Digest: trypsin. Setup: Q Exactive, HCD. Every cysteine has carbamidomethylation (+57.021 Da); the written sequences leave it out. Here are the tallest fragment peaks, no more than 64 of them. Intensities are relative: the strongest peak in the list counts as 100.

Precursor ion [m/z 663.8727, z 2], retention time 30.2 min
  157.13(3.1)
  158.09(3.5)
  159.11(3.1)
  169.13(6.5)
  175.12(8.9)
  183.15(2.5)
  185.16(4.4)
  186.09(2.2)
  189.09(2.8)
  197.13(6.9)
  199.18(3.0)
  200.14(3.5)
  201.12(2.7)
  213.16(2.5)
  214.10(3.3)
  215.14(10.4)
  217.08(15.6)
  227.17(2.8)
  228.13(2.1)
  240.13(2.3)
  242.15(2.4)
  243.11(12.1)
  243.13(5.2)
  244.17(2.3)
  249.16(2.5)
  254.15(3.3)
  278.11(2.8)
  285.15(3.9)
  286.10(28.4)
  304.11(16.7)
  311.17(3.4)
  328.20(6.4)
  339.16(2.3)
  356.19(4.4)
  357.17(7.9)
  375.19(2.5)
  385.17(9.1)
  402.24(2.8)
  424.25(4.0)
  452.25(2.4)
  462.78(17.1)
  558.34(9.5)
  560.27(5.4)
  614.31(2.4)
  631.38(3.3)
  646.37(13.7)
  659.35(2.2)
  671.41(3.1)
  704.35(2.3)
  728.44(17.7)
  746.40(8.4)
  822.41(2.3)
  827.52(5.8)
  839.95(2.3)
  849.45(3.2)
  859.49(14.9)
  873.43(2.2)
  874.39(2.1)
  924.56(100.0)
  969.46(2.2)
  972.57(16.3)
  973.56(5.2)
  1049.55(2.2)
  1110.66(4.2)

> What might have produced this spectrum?
- TDSVPVGLGVGLGR (confidence 99%)

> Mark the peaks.
175.12 is y1, 402.24 is y4, 558.34 is y6, 671.41 is y7, 728.44 is y8, 924.56 is y10, 462.78 is y10²⁺, 1110.66 is y12, 217.08 is b2, 304.11 is b3, 158.09 is y1-NH3, 328.20 is y3-NH3, 286.10 is b3-H2O, 385.17 is b4-H2O, 189.09 is a2, 169.13 is int. VP-CO, 197.13 is int. VP, 228.13 is int. GLG, 254.15 is int. PVG, 424.25 is int. PVGLG

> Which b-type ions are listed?
b2 and b3.